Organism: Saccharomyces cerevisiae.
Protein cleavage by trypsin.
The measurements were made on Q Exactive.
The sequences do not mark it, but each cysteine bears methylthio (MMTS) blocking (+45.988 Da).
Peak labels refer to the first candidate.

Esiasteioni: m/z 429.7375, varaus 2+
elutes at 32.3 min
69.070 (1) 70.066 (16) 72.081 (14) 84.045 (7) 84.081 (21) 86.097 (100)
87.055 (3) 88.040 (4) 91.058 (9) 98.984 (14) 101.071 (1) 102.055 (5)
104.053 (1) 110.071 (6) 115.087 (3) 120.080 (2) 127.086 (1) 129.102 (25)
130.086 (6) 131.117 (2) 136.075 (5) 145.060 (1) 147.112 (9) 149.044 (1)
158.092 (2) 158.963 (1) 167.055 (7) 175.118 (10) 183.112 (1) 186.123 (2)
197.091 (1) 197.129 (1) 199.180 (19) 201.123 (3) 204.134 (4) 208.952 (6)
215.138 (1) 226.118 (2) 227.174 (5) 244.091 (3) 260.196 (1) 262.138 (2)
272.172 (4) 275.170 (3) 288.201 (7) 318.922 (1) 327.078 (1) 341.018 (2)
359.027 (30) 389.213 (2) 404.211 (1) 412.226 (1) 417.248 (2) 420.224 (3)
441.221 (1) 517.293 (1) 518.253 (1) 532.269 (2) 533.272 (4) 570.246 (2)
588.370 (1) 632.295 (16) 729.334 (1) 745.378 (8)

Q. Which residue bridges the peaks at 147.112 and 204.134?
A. The spacing of 57.022 matches glycine (G), whose residue mass is 57.021.

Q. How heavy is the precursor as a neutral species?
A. 857.460 Da, the result of (m/z minus 1.00728) times 2.

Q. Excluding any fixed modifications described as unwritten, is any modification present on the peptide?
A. Modifications to report: none.

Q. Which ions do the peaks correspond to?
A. 86.097 immonium L/I | 129.102 y1-H2O+ | 84.081 immonium K-NH3 | 199.180 a2+ | 632.295 y6+ | 147.112 y1+ | 745.378 y7+ | 84.045 immonium E-H2O | 130.086 y1-NH3+ | 227.174 b2+ | 102.055 immonium E | 204.134 y2+ | 275.170 y3+ | 87.055 immonium N | 244.091 int(NE) | 389.213 y4+ | 186.123 y2-H2O+ | 518.253 y5+

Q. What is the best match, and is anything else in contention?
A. ILNENAGK (prob. 0.99)

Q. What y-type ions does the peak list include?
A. y1, y2, y3, y4, y5, y6 and y7.